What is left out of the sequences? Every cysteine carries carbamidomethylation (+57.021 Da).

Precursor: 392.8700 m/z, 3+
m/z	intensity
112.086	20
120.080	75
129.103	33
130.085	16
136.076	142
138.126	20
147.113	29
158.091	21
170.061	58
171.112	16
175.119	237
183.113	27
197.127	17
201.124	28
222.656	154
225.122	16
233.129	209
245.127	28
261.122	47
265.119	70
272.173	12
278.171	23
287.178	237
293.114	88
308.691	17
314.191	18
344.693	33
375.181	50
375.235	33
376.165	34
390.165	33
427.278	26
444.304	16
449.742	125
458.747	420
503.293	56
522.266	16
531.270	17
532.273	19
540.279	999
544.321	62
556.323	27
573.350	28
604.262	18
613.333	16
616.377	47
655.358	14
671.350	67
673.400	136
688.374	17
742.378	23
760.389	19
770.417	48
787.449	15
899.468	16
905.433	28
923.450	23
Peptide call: PYEVDELRR
P(correct): 90%
Modified residues: none | Calculated monoisotopic mass: 1175.5935 Da | Intensity explained: 77% | Protein match: Probable ATP-dependent RNA helicase DDX17 (DDX17, Q92841) | Residues: 146-154 | Taxon: Homo sapiens | Order not fixed by the main ion series: L7-R8
Annotation: immonium R-NH3 at 112.086 | immonium Y at 136.076 | y1-NH3+ at 158.091 | y1+ at 175.119 | y3++ at 222.656 | a2+ at 233.129 | b2+ at 261.122 | internal-YE-CO at 265.119 | y4-H2O++ at 278.171 | y4++ at 287.178 | internal-YE at 293.114 | y2-NH3+ at 314.191 | y5++ at 344.693 | b3+ at 390.165 | y3-NH3+ at 427.278 | y3+ at 444.304 | y7-H2O++ at 449.742 | y7++ at 458.747 | y8-H2O++ at 531.270 | y8++ at 540.279 | y4-NH3+ at 556.323 | y4+ at 573.350 | b5+ at 604.262 | y5-NH3+ at 671.350 | y5+ at 688.374 | y6-NH3+ at 770.417 | y6+ at 787.449 | y7-NH3+ at 899.468

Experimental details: Species of origin: Homo sapiens. Tandem mass spectra were obtained by HCD.